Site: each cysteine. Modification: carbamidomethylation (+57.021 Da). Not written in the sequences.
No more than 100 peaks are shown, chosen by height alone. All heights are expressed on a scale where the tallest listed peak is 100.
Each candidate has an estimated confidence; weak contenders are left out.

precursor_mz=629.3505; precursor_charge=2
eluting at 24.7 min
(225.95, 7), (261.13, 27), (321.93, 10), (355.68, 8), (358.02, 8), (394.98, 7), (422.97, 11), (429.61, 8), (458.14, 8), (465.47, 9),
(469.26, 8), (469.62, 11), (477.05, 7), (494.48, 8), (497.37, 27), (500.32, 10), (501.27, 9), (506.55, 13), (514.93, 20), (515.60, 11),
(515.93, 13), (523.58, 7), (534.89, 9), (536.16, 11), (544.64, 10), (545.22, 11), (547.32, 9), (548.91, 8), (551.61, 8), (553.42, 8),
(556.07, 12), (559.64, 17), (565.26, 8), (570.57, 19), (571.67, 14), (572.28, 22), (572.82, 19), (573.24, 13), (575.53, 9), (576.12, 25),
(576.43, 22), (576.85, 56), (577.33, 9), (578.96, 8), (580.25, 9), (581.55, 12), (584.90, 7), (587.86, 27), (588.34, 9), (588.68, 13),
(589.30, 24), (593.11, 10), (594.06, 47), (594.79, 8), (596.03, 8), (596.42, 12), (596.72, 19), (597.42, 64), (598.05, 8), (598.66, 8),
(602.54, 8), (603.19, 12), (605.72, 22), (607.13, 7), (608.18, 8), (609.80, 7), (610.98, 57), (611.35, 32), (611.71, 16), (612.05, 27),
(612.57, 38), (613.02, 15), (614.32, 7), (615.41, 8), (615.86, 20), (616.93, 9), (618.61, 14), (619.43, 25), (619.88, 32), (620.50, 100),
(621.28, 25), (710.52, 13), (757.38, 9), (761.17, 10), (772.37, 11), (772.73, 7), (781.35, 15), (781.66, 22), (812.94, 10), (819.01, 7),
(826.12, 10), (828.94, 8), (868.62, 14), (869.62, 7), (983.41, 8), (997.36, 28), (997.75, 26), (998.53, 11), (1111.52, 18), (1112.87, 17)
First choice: RAGVIVNASENK (firm)
Mods: none
Formula: C52H92N18O18
Precursor mass error: +2.2 ppm
Bonds covered: 7 of 11
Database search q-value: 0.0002
Residues whose order the peaks leave open: A2-I5, N11-K12
Annotation: 261.13: y2; 497.37: b5; 551.61: y11++; 596.42: b6; 620.50: parent-H2O++; 710.52: b7; 781.66: b8; 868.62: b9; 869.62: b9 isotope; 997.75: b10

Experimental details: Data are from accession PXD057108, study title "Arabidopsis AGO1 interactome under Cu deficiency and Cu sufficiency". Taxonomy: Arabidopsis thaliana. Sample details: strain: Col-0; material: seedlings; time: 12 days growth; extract: Strep-Tactin affinity purification of TST-AGO1 complexes. Digestion: trypsin. Fragmentation was carried out by CID, with Orbitrap Fusion as the instrument. Fragment tolerance: 0.5 m/z.